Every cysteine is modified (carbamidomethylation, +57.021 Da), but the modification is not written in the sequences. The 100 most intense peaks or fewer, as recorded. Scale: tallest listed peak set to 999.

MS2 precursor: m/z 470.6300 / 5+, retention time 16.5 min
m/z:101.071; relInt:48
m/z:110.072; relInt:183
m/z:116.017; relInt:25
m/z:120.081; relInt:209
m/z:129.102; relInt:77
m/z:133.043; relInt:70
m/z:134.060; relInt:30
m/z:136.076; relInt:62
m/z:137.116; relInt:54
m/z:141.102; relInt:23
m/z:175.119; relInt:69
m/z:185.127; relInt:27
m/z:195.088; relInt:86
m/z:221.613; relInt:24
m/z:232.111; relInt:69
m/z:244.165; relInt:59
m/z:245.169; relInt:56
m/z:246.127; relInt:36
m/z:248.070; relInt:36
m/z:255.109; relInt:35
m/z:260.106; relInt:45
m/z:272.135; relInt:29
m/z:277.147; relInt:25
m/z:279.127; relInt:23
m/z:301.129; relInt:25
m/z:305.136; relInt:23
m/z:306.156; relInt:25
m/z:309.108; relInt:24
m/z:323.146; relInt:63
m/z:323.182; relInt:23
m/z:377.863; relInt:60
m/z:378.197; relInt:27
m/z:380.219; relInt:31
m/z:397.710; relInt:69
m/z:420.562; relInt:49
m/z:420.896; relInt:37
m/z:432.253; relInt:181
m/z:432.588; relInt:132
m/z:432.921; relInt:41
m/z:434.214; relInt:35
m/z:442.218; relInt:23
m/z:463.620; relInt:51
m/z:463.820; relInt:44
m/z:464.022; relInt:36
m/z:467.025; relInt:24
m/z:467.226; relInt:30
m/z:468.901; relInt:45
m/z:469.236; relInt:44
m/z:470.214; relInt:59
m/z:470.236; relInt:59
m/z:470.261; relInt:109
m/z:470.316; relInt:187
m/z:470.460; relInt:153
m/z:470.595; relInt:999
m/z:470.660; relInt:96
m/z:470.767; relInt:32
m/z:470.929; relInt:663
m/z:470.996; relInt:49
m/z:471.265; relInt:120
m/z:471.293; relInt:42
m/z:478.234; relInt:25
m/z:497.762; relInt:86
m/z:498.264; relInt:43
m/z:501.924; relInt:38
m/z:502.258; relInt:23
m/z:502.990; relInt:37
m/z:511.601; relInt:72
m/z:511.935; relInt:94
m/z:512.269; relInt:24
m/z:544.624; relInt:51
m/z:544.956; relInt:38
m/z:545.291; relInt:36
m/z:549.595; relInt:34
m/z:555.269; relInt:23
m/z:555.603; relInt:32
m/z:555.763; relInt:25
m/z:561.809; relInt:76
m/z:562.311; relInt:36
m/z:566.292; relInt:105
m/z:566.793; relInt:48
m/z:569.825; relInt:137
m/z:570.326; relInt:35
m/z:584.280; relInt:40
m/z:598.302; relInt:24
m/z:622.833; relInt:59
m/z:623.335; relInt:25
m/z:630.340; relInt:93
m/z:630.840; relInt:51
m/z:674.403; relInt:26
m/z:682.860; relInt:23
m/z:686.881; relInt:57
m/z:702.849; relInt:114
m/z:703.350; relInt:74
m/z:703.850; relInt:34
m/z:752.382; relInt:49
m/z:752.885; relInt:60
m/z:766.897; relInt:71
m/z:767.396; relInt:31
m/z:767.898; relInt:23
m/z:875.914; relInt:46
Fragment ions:
175.119 y1 +R
497.762 y8++
566.292 y9++ +H
377.863 y9+++
622.833 y10++ +L
702.849 y11++ +C
468.901 y11+++
752.382 y12++ +V
501.924 y12+++
555.269 y13+++ +C
875.914 y14++ +S
584.280 y14+++
323.182 b3 +KGH
306.156 b3-NH3
434.214 b4-NH3
467.025 prec-NH3^5
323.146 GHQ internal
470.214 GHQF internal
101.071 imm Q
110.072 imm H
120.081 imm F
133.043 imm C(cam)
378.197 y9+++ isotope
467.226 prec-NH3^5 isotope
469.236 y11+++ isotope
498.264 y8++ isotope
502.258 y12+++ isotope
555.603 y13+++ isotope
566.793 y9++ isotope
623.335 y10++ isotope
703.350 y11++ isotope
703.850 y11++ 2nd isotope
752.885 y12++ isotope
Rank 1: KGHQFSCVCLHGDRKPHER with an M+1 precursor, probability 80% / KGHQ[Deamidated]FSCVCLHGDRKPHER, probability 5%
Protein's organism: Homo sapiens | Measured neutral mass: 2348.114 Da (M+1 peak)

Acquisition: Origin (species): Homo sapiens. The sample: strain: HEK293; material: cells; method: SILAC labelling; fraction: 02. The sample was digested using trypsin. For these spectra the fragmentation method was HCD.